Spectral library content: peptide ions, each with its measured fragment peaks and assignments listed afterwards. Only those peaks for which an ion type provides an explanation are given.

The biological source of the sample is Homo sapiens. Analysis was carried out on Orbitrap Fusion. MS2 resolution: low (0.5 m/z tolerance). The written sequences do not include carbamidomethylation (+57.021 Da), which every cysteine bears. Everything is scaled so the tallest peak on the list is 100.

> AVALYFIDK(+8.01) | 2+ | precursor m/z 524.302
120.05;4 imm. F
136.02;19 imm. Y
143.06;100 a2
155.10;7 y1
171.10;41 b2
242.13;15 b3
252.07;2 y2-H2O
270.12;22 y2
383.17;18 y3
384.23;2 y3 13C
530.24;18 y4
531.29;5 y4 13C
693.34;23 y5
694.33;9 y5 13C
806.40;11 y6
807.32;7 y6 13C
877.43;31 y7
878.41;16 y7 13C
Confidence: 0.99

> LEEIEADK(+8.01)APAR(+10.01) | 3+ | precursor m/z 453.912
167.03;8 y1-H2O
185.13;39 y1
215.15;100 a2
239.07;7 y2-NH3
243.08;46 b2
256.22;7 y2
335.15;15 y3-H2O
353.19;52 y3
372.13;11 b3
373.83;12 y7++
406.18;6 y4-H2O
424.21;55 y4
425.16;11 y4 13C
438.29;23 y8++
559.28;12 y10++
560.35;68 y5
561.27;10 y5 13C
675.32;33 y6
676.34;14 y6 13C
746.35;57 y7
747.34;19 y7 13C
875.39;49 y8
876.37;24 y8 13C
988.42;13 y9
Confidence: 0.99

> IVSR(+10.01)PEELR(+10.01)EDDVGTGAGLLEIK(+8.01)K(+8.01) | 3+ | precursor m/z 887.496
291.25;13 y2
404.28;8 y3
466.27;5 b4
533.37;3 y4
672.93;15 b11++
692.45;10 b6
693.49;4 b6 13C
730.56;21 b12++
821.45;8 b7
881.72;20 parent-H2O+++
923.17;5 b17++
951.57;28 b18++
1008.19;35 b19++
1064.68;20 b20++
1098.29;6 y20++
1102.54;4 y11
1129.25;100 b21++
1185.83;30 b22++
1253.91;15 b23++
1344.56;3 b11
Confidence: 0.99

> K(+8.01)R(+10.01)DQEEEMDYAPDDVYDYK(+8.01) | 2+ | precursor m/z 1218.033
318.21;93 y2
418.14;17 b3
433.21;32 y3
596.26;43 y4
597.37;16 y4 13C
675.25;8 b5
695.28;37 y5
696.23;11 y5 13C
804.27;14 b6
810.36;20 y6
811.20;10 y6 13C
933.44;8 b7
1004.43;8 y8-H2O
1022.41;75 y8
1023.42;29 y8 13C
1059.91;41 b17++
1064.44;15 b8
1093.48;27 y9
1179.47;100 b9
1180.47;45 b9 13C
1209.15;38 parent-H2O++
1256.47;25 y10
1257.52;21 y10 13C
1342.44;34 b10
1343.50;26 b10 13C
1413.47;79 b11
1414.53;67 b11 13C
1510.75;9 b12
1740.60;19 b14
Confidence: 0.99

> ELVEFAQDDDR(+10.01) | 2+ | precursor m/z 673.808
120.05;20 imm. F
167.11;6 y1-H2O
185.09;65 y1
215.16;100 a2
225.07;13 b2-H2O
243.08;60 b2
282.07;6 y2-H2O
300.09;52 y2
324.18;22 b3-H2O
342.23;13 b3
397.20;7 y3-H2O
415.13;21 y3
512.18;13 y4-H2O
513.25;6 y4-H2O 13C
530.18;18 y4
640.23;6 y5-H2O
641.19;11 y5-NH3
658.24;28 y5
659.25;8 y5 13C
729.25;66 y6
730.29;21 y6 13C
876.31;86 y7
877.26;35 y7 13C
987.36;21 y8-H2O
1005.30;82 y8
1006.34;42 y8 13C
1104.39;38 y9
1105.41;25 y9 13C
Confidence: 0.99